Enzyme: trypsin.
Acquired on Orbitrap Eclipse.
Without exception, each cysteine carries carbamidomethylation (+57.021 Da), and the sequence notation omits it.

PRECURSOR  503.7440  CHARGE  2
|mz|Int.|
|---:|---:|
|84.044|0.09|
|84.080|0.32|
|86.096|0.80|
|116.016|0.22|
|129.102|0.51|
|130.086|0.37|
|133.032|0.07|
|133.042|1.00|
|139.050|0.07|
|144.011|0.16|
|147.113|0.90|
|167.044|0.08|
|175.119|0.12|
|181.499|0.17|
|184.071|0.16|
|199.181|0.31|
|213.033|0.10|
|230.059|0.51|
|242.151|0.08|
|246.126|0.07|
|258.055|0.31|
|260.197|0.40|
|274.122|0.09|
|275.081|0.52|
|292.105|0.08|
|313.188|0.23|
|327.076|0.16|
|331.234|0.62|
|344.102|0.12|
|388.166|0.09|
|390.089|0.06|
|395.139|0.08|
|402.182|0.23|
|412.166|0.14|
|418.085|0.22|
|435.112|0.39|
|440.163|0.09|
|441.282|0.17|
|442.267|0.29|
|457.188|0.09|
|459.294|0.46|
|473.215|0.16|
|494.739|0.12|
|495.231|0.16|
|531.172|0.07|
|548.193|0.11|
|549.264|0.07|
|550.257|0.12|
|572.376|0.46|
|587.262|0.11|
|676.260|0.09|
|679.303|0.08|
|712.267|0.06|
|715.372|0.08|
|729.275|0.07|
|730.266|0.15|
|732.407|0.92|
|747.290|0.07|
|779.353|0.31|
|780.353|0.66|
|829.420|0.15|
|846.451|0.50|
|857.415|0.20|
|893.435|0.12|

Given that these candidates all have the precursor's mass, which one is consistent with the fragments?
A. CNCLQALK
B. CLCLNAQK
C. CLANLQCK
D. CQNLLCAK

(A)

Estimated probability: 99%
Labelled peaks: a1 at 133.042, y6 at 732.407, y1 at 147.113, immonium L/I at 86.096, y3 at 331.234, b2 at 275.081, y1-18 at 129.102, y7 at 846.451, y4 at 459.294, y5 at 572.376, y2 at 260.197, b3 at 435.112, y1-17 at 130.086, immonium K-17 at 84.080, b2-17 at 258.055, y4-17 at 442.267, internal LQA at 313.188, internal CLQ at 402.182, b3-17 at 418.085, y4-18 at 441.282, internal CLQA at 473.215, p-17(2+) at 495.231, y7-17 at 829.420, b6-17 at 730.266, p-18(2+) at 494.739, b4 at 548.193, immonium Q-17 at 84.044, b5 at 676.260, internal CL at 274.122, internal NCL at 388.166, internal LQ at 242.151, internal CL-28 at 246.126, b6 at 747.290, b6-18 at 729.275, b4-17 at 531.172